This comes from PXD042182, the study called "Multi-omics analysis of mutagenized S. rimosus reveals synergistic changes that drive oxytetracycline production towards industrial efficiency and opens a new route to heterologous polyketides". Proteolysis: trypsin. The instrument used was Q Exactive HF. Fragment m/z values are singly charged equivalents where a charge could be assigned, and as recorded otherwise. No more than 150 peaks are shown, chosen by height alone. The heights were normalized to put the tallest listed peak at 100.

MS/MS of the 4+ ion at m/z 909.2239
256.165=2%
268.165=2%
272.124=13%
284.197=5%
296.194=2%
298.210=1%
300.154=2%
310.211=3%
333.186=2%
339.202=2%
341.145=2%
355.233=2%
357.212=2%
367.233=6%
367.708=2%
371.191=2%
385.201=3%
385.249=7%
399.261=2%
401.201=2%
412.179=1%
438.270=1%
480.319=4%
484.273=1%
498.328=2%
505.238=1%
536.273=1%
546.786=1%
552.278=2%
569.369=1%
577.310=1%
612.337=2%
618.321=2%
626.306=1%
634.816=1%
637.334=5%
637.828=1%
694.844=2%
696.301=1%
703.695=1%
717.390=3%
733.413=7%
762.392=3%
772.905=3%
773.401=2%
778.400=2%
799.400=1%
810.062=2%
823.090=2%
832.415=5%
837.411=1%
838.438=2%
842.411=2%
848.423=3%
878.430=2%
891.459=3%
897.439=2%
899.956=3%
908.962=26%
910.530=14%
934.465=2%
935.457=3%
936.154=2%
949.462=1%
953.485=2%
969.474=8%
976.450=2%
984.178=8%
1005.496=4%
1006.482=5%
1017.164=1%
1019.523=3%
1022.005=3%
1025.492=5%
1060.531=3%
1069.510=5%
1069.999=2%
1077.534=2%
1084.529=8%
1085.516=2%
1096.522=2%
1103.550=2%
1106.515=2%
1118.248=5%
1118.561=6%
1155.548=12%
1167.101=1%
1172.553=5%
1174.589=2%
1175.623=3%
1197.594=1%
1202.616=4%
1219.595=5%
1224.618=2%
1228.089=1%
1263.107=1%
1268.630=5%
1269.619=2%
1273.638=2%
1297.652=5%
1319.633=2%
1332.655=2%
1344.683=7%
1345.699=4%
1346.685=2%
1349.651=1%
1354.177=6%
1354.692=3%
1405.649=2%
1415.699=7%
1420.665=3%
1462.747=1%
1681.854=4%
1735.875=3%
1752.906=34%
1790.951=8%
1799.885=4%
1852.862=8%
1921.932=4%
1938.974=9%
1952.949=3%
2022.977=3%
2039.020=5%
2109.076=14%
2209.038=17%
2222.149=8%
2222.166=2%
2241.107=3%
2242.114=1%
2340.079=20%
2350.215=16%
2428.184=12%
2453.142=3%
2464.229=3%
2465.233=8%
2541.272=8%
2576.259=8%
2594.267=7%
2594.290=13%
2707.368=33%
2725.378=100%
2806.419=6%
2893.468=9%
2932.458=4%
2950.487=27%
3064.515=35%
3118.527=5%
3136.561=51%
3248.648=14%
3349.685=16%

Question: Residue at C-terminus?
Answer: Arginine, R.

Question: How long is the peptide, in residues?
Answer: 35 residues.

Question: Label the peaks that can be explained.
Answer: 284.197 b(3)+, 300.154 int(LAD), 355.233 int(LAVA), 357.212 int(GSVI), 367.233 b(4)-H2O+, 385.249 b(4)+, 399.261 int(ITLA), 401.201 int(TLAD), 480.319 b(5)-H2O+, 498.328 b(5)+, 546.786 y(9)++, 569.369 b(6)+, 577.310 y(5)+, 703.695 y(20)+++, 733.413 y(6)+, 772.905 y(14)++, 773.401 y(14)++ 13C, 848.423 y(7)+, 934.465 y(17)++, 936.154 y(26)+++, 984.178 y(28)+++, 1019.523 y(19)++, 1167.101 y(22)-NH3++, 1175.623 y(22)++, 1224.618 y(23)-NH3++, 1297.652 y(24)++, 1354.177 y(25)++, 1681.854 y(15)+, 1735.875 y(16)-NH3+, 1752.906 y(16)+, 1921.932 y(18)-NH3+, 1938.974 y(18)+, 2109.076 y(20)+, 2222.166 y(21)+, 2241.107 b(23)-NH3+, 2242.114 b(23)-NH3+ 13C, 2350.215 y(22)+, 2465.233 y(23)+, 2576.259 y(24)-H2O+, 2594.290 y(24)+, 2707.368 y(25)+, 2806.419 y(26)+, 2893.468 y(27)+, 2932.458 y(28)-H2O+, 2950.487 y(28)+, 3118.527 y(30)-H2O+, 3136.561 y(30)+

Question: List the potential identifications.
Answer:
1. AVITLADGSVIEDQLAVADAHPAGARPFDRPAYAR (confidence 99%)

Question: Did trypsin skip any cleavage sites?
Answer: Count: 0.

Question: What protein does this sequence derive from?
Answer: 2-methylcitrate dehydratase (prpD, A0ABY3YSM0), residues 411 to 445.

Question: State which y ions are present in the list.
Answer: y5, y6, y7, y9, y14, y15, y16, y17, y18, y19, y20, y21, y22, y23, y24, y25, y26, y27, y28 and y30.